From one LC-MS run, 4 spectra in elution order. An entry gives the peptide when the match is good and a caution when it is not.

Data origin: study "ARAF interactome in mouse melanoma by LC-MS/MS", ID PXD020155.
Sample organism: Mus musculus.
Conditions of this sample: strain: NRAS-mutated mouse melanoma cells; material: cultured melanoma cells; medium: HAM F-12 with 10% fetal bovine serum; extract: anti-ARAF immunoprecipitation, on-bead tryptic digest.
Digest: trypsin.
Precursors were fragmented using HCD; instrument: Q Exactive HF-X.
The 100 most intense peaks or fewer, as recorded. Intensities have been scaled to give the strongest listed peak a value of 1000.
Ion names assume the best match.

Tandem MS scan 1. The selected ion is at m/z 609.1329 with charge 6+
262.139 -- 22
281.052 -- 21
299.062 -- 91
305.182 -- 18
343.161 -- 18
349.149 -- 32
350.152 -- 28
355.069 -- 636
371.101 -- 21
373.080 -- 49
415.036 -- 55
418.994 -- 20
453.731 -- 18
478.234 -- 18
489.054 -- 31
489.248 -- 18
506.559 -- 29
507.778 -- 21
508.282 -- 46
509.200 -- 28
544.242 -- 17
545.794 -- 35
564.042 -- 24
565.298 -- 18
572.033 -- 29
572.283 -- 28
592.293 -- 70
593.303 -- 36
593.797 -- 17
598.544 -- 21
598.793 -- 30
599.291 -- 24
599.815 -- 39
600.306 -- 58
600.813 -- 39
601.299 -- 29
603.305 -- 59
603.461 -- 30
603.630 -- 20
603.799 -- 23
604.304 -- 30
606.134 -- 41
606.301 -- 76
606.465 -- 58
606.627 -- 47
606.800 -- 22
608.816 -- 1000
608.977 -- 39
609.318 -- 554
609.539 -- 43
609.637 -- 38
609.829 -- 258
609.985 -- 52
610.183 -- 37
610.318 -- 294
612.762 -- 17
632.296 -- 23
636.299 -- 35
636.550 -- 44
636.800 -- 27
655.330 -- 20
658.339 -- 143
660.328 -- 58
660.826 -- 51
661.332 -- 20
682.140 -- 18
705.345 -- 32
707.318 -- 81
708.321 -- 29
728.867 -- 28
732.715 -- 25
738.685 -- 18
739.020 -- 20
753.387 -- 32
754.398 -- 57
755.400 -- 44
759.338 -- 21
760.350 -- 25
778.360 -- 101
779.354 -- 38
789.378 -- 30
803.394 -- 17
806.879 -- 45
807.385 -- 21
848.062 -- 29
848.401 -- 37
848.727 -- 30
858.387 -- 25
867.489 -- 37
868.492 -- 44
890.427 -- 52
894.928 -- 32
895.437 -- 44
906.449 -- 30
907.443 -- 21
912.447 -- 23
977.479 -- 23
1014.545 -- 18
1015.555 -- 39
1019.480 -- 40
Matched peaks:
- 262.139: y2
- 592.293: y6
- 707.318: y7
- 778.360: y8
- 906.449: y9
- 453.731: y9²⁺
- 977.479: y10
- 489.248: y10²⁺
- 545.794: y11²⁺
- 603.305: y12²⁺
- 660.328: y13²⁺
- 894.928: y18²⁺
- 544.242: b5
- 478.234: b9²⁺
- 760.350: y8-H2O
- 612.762: b12-NH3²⁺
- 759.338: b15-NH3²⁺
- 858.387: b17-NH3²⁺
- 606.134: p-NH3⁶⁺
- 343.161: NDI internal
- 606.301: p-NH3⁶⁺ 13C
- 606.465: p-NH3⁶⁺ 13C2
- 606.627: p-NH3⁶⁺ 13C3
- 660.826: y13²⁺ 13C
- 661.332: y13²⁺ 13C2
- 708.321: y7 13C
- 895.437: y18²⁺ 13C
Peptide: EDGNKPGKEDGNGVHVVKPGDTVNDIAKAN(+0.98)GTTADK via the M+1 peak [moderate, 65%]

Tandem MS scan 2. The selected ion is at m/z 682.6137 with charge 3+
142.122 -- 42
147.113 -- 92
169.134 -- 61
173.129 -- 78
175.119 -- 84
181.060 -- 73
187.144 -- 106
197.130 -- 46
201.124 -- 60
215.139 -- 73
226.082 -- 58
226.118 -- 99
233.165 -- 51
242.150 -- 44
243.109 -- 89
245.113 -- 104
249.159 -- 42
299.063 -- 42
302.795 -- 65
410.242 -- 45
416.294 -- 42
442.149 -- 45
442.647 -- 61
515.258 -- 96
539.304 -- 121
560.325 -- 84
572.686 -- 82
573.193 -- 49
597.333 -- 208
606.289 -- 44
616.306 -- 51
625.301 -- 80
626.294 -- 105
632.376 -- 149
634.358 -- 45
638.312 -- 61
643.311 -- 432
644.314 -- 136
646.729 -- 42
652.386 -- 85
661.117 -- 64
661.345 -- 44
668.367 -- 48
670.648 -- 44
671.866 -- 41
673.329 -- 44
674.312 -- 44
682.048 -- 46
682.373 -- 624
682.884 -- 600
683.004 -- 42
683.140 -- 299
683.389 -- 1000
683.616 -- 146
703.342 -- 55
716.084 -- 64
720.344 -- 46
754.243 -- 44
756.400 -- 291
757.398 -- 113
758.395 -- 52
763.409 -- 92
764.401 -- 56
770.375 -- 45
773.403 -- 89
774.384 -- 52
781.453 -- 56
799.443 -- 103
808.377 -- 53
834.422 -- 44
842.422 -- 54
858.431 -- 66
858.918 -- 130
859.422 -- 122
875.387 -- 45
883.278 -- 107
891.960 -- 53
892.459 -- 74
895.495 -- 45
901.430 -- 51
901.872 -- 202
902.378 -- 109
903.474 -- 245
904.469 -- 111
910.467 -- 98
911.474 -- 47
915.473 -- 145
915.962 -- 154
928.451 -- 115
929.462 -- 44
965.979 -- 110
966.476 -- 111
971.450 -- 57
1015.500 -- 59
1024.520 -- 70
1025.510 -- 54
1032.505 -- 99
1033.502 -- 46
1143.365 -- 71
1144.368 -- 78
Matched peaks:
- 245.113: y2
- 515.258: y5
- 643.311: y6
- 756.400: y7
- 903.474: y8
- 1032.505: y9
- 754.243: b6
- 883.278: b7
- 442.149: b7²⁺
- 1143.365: b9
- 625.301: y6-H2O
- 626.294: y6-NH3
- 1015.500: y9-NH3
- 644.314: y6 13C
- 757.398: y7 13C
- 758.395: y7 13C2
- 1033.502: y9 13C
- 1144.368: b9 13C
Peptide: KPMSQEEMEFIQRGGPE plus an iron(III) ion in place of three protons (+52.911 Da), site not determined [strong, 90%]

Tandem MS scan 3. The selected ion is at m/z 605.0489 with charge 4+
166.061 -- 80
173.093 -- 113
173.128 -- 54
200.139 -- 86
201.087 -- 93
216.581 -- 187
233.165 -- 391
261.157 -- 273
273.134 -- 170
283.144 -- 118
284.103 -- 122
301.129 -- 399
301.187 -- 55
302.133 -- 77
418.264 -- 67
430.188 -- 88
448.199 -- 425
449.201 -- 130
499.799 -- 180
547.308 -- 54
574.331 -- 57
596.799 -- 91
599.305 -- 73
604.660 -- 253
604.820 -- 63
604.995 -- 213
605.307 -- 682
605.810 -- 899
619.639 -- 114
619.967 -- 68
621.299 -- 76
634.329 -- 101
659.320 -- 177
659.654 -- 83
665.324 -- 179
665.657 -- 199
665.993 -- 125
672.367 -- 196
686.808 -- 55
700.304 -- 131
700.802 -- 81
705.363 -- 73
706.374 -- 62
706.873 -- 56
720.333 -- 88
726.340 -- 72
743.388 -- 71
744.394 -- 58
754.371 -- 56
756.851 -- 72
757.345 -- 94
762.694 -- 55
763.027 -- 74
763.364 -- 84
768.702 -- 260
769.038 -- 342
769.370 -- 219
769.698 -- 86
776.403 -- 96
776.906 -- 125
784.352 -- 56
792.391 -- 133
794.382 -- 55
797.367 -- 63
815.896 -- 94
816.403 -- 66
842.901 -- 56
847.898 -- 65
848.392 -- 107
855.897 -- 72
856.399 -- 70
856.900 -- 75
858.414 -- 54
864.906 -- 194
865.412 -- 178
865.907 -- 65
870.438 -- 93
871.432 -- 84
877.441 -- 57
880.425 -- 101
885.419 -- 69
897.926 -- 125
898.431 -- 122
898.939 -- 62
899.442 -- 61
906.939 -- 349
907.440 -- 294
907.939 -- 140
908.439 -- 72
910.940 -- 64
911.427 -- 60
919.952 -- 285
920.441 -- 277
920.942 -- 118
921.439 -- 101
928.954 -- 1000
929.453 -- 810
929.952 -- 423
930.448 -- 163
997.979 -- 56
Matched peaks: no assignments
Peptide: unassigned

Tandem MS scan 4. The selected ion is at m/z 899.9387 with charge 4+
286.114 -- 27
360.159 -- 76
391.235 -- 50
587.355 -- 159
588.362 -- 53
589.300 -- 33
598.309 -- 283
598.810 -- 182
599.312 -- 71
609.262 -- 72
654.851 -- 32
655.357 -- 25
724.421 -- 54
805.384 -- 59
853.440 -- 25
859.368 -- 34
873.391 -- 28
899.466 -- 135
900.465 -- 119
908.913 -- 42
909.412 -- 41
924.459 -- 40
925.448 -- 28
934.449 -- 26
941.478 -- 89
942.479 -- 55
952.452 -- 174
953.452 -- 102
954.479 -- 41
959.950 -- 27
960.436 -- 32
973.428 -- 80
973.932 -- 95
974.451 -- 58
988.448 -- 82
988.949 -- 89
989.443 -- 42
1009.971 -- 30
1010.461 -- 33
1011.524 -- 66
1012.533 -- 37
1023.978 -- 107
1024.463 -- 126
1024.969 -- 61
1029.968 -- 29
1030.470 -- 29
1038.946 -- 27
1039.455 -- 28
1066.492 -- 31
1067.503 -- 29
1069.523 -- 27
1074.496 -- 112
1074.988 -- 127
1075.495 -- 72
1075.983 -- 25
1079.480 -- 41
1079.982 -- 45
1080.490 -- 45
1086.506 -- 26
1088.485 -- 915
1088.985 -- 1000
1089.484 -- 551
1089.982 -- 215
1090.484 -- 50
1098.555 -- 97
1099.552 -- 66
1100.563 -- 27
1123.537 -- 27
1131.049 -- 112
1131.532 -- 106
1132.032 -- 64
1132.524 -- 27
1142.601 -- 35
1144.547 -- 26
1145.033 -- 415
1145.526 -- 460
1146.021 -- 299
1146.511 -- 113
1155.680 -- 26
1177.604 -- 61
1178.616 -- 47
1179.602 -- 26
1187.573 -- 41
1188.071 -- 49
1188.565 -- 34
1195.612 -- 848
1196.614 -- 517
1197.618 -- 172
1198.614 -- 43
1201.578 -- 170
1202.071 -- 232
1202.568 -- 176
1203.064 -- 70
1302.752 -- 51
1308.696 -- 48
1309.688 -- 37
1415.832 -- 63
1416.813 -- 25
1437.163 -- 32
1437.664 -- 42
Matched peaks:
- 391.235: y3
- 587.355: y5
- 724.421: y6
- 853.440: y7
- 1011.524: y9
- 1098.555: y10
- 1195.612: y11
- 598.309: y11²⁺
- 1308.696: y12
- 654.851: y12²⁺
- 360.159: b3
- 1177.604: y11-H2O
- 589.300: y11-H2O²⁺
- 1437.163: y27-NH3²⁺
- 609.262: PSGTEH internal
- 588.362: y5 13C
- 598.810: y11²⁺ 13C
- 599.312: y11²⁺ 13C2
- 655.357: y12²⁺ 13C
- 1012.533: y9 13C
- 1099.552: y10 13C
- 1100.563: y10 13C2
- 1178.616: y11-H2O 13C
- 1196.614: y11 13C
- 1197.618: y11 13C2
- 1198.614: y11 13C3
- 1309.688: y12 13C
- 1437.664: y27-NH3²⁺ 13C
Peptide: VMEVTFQGEYPATLVSQGAEIIPSGTEHPVFPK and a calcium ion in place of two protons (+37.947 Da), position not fixed by the fragments [weak, 40%]